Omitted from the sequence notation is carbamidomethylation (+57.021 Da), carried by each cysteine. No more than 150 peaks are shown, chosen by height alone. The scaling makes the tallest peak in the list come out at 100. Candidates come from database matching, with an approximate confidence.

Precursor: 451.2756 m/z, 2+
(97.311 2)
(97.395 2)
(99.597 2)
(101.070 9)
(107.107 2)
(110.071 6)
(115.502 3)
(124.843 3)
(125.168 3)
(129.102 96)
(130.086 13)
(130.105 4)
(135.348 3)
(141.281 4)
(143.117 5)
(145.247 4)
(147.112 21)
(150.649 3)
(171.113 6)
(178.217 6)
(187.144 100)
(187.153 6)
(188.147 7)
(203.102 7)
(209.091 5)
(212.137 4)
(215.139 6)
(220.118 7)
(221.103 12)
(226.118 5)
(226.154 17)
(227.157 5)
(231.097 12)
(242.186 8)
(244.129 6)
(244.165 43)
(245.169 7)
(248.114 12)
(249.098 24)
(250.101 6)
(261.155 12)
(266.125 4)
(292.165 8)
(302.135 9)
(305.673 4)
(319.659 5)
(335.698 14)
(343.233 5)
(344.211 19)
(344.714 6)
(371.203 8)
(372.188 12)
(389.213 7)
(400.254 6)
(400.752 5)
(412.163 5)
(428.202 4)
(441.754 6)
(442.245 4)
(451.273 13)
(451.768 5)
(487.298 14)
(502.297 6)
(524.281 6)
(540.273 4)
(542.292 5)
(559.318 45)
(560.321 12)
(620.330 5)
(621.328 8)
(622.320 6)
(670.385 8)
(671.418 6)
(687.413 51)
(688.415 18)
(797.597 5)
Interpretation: TLKGIQNK (very high, 99%)
Mods: none | Formula: C39H72N12O12 | Monoisotopic mass: 900.5393 Da | Intensity explained: 61% | Backbone bonds with an ion: 6 of 7 | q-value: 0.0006 | Species: Flavobacterium johnsoniae | Residues the ladder does not order: T1-L2
Annotation:
a2 187.144
y1-H2O 129.102
y6 687.413
y5 559.318
y1 147.112
y6^2 344.211
y6+i 688.415
y6-NH3^2 335.698
prec^2 451.273
y1-NH3 130.086
y2 261.155
y3-NH3 372.188
y5+i 560.321
Q immonium 101.070
y3-H2O 371.203
y6-NH3 670.385
int(LK) 242.186
a2+i 188.147
y3 389.213
int(GI) 171.113
b2 215.139
y4 502.297
y2-NH3 244.129
y6^2+i 344.714
b4 400.254
int(GI-CO) 143.117
b3 343.233
y5-NH3 542.292
y1-H2O+i 130.105

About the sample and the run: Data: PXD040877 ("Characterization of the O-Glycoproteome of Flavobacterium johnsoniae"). The sample material stems from Flavobacterium johnsoniae UW101. Recorded for this sample: strain: UW101; extract: SDS-PAGE gel bands, trypsin digest. Enzyme used for proteolysis: trypsin. MS/MS acquired on Orbitrap Fusion Lumos.